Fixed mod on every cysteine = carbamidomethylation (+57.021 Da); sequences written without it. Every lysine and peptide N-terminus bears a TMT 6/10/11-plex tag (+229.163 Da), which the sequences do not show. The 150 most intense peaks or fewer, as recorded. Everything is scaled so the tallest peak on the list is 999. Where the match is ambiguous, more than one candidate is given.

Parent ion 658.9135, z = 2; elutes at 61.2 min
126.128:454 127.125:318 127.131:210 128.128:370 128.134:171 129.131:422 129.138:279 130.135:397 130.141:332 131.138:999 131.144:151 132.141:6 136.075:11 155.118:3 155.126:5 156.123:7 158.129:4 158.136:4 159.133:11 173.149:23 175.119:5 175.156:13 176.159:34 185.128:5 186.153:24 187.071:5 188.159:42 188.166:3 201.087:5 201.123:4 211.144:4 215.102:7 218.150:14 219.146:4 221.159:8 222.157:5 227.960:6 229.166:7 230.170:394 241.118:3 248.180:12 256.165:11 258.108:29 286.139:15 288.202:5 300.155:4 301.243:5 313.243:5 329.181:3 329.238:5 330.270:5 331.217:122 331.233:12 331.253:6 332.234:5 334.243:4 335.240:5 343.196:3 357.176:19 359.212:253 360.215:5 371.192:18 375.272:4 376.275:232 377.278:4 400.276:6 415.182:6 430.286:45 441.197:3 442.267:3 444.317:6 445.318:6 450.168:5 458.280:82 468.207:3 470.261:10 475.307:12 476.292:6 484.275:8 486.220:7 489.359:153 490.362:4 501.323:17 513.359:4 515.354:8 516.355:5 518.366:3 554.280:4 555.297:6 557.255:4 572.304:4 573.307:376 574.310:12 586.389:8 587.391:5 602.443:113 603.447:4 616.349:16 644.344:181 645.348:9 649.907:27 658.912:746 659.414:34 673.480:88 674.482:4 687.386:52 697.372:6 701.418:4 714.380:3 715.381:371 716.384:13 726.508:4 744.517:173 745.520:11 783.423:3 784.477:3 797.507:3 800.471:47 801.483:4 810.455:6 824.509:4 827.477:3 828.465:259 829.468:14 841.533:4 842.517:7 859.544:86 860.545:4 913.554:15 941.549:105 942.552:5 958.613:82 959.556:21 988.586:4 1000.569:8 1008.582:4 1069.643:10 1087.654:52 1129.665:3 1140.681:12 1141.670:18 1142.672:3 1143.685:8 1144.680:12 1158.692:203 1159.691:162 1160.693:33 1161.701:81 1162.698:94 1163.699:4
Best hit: EVDAALLK (secure)
Chemical formula: C54[13C]8H107N11[15N]2O17
Mass error: +0.6 ppm
Protein match: Large ribosomal subunit protein eL6 (RpL6, Q9V9W3)
Position in protein: 223-230
Measured neutral mass: 1315.812 Da
Order not fixed by the main ion series: none
Labelled peaks:
376.275  y1
489.359  y2
602.443  y3
673.480  y4
744.517  y5
859.544  y6
958.613  y7
359.212  b1
458.280  b2
573.307  b3
644.344  b4
715.381  b5
828.465  b6
941.549  b7
841.533  y6-H2O
842.517  y6-NH3
555.297  b3-H2O
697.372  b5-H2O
810.455  b6-H2O
331.217  a1
430.286  a2
616.349  a4
687.386  a5
800.471  a6
913.554  a7
649.907  precursor-H2O²⁺
658.912  precursor²⁺
185.128  internal-AL
187.071  internal-DA
215.102  internal-VD
256.165  internal-AAL
258.108  internal-DAA
286.139  internal-VDA
357.176  internal-VDAA
371.192  internal-DAAL
230.170  intact tag
126.128  reporter
127.125  reporter
127.131  reporter
128.128  reporter
128.134  reporter
129.131  reporter
129.138  reporter
130.135  reporter
130.141  reporter
131.138  reporter
131.144  reporter
132.141  reporter isotope
360.215  b1 isotope
377.278  y1 isotope
490.362  y2 isotope
574.310  b3 isotope
603.447  y3 isotope
645.348  b4 isotope
659.414  precursor²⁺ isotope
674.482  y4 isotope
716.384  b5 isotope
745.520  y5 isotope
829.468  b6 isotope
860.545  y6 isotope
942.552  b7 isotope

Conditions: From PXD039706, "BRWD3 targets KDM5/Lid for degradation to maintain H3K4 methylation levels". organism=Drosophila melanogaster. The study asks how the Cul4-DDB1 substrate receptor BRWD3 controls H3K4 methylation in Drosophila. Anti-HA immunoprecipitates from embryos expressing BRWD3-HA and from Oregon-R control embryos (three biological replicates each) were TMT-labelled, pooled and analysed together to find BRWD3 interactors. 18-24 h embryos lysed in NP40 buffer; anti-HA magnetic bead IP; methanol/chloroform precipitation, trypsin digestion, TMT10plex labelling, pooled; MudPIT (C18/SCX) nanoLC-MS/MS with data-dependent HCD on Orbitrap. Sample conditions: material: embryos; time: 18-24 h after egg laying; extract: anti-HA immunoprecipitation; mixed conditions: BRWD3-HA IP and Oregon-R control IP, 3 replicates each. The peptides result from digestion with trypsin. MS/MS on Orbitrap Fusion, fragmentation by HCD.